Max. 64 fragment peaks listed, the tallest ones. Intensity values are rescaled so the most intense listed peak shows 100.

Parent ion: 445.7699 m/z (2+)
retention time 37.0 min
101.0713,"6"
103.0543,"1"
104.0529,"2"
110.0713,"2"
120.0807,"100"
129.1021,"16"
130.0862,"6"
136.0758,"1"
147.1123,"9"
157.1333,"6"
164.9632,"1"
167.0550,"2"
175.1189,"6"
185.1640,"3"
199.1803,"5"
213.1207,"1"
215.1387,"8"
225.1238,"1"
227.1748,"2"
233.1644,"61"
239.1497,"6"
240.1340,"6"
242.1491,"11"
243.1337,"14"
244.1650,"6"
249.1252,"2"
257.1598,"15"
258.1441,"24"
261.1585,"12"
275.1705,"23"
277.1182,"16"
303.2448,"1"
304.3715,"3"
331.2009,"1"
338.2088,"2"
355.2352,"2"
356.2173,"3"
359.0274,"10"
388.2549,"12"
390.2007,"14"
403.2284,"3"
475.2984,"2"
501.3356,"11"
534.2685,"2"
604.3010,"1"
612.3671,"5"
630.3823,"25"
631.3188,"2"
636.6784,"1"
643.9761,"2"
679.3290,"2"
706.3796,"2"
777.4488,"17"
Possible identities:
  LFELIQK (uncertain)
  LFELLQK (uncertain)
The I/L forms fit the peaks equally well.
Matched peaks (best match): 101.0713 imm. Q; 120.0807 imm. F; 129.1021 y1-H2O; 130.0862 y1-NH3; 147.1123 y1; 199.1803 internal LI-CO; 215.1387 internal EL-CO; 225.1238 internal EL-H2O; 227.1748 internal LI; 233.1644 a2; 242.1491 internal IQ; 243.1337 internal EL; 257.1598 y2-H2O; 258.1441 y2-NH3; 261.1585 b2; 275.1705 y2; 277.1182 internal FE; 338.2088 internal ELI-H2O; 355.2352 internal LIQ; 356.2173 internal ELI; 388.2549 y3; 390.2007 b3; 501.3356 y4; 612.3671 y5-H2O; 630.3823 y5; 777.4488 y6

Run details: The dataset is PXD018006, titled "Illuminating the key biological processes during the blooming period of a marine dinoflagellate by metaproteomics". Species sampled: Prorocentrum donghaiense. Conditions of this sample: material: cells (field phytoplankton); setting: coastal sea, dinoflagellate bloom area; extract: tryptic peptides, high-pH reversed-phase fraction. Enzyme: trypsin. Fragmentation by HCD; spectra measured on Q Exactive HF.